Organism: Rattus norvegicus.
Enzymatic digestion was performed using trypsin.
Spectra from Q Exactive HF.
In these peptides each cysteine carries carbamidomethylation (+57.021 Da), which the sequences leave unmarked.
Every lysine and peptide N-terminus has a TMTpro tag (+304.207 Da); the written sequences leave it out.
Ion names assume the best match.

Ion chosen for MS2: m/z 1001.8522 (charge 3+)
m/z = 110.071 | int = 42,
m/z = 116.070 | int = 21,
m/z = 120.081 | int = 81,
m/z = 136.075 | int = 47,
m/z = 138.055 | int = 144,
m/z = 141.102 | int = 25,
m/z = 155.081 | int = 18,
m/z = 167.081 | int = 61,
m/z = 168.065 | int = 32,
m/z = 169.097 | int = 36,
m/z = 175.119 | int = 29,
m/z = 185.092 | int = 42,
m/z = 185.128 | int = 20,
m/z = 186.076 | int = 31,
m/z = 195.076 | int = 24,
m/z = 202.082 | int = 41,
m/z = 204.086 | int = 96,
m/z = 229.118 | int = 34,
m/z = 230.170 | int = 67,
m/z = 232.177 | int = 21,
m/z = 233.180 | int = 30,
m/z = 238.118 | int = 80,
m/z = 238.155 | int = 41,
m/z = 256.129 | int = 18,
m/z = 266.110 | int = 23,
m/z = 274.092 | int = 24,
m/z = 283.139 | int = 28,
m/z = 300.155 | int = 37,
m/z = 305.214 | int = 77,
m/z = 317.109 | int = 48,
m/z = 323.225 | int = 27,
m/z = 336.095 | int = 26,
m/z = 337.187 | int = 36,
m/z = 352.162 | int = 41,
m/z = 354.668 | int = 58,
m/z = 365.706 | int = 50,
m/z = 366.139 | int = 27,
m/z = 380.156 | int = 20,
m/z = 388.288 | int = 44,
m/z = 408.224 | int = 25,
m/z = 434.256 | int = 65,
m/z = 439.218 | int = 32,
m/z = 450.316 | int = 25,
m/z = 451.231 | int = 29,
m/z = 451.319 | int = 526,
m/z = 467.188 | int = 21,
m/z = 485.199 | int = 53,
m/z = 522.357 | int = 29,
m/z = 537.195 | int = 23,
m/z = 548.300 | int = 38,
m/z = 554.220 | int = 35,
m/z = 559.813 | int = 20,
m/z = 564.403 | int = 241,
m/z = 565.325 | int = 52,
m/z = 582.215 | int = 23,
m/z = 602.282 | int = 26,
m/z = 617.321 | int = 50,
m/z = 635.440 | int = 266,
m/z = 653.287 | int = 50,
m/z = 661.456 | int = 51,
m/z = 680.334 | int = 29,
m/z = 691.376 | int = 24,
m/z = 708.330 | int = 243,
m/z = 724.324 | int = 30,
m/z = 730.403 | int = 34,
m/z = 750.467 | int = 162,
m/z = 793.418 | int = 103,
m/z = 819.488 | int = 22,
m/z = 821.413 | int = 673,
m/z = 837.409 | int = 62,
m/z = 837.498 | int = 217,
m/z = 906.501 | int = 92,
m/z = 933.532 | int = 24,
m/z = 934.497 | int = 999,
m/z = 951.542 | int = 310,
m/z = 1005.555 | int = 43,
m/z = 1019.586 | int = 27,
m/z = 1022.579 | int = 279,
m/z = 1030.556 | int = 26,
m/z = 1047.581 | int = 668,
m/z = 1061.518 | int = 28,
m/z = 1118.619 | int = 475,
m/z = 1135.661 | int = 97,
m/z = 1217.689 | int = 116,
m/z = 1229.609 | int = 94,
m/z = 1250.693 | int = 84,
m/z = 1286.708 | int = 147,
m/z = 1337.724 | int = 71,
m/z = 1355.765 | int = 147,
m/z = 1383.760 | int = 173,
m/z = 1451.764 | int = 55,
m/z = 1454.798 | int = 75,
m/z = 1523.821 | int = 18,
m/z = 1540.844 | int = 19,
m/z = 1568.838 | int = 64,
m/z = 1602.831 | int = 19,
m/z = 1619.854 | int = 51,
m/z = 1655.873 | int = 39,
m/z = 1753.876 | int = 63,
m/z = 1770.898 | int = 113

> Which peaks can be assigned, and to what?
451.32 y1 +K
564.40 y2 +L
635.44 y3 +A
750.47 y4 +D
837.50 y5 +S
951.54 y6 +N
1022.58 y7 +A
1135.66 y8 +L
1250.69 y9 +D
1337.72 y10 +S
1451.76 y11 +N
1619.85 y13 +PA
434.26 b1 +E
548.30 b2 +N
708.33 b3 +C
821.41 b4 +L
934.50 b5 +I
1047.58 b6 +L
1118.62 b7 +A
1217.69 b8 +V
819.49 y5-H2O
933.53 y6-H2O
1005.56 y7-NH3
1602.83 y13-NH3
1030.56 b6-NH3
1286.71 b9-H3PO4
1383.76 b10-H3PO4
1454.80 b11-H3PO4
1568.84 b12-H3PO4
1655.87 b13-H3PO4
1770.90 b14-H3PO4
680.33 a3
793.42 a4
906.50 a5
1019.59 a6
141.10 internal-PA-CO
169.10 internal-PA
185.13 internal-LA
202.08 internal-NS
229.12 internal-DL
283.14 internal-PAN
300.16 internal-DLA
317.11 internal-NSD
336.10 internal-S(ph)PA
485.20 internal-PANSD
305.21 tag ion

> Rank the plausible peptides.
* ENCLILAVS(ph)PANSDLANSDALK	99%

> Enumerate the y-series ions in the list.
y1, y2, y3, y4, y5, y6, y7, y8, y9, y10, y11 and y13.

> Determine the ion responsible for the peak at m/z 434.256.
m/z 434.256 is assigned as b1, that is, the first residue (E), charge 1+.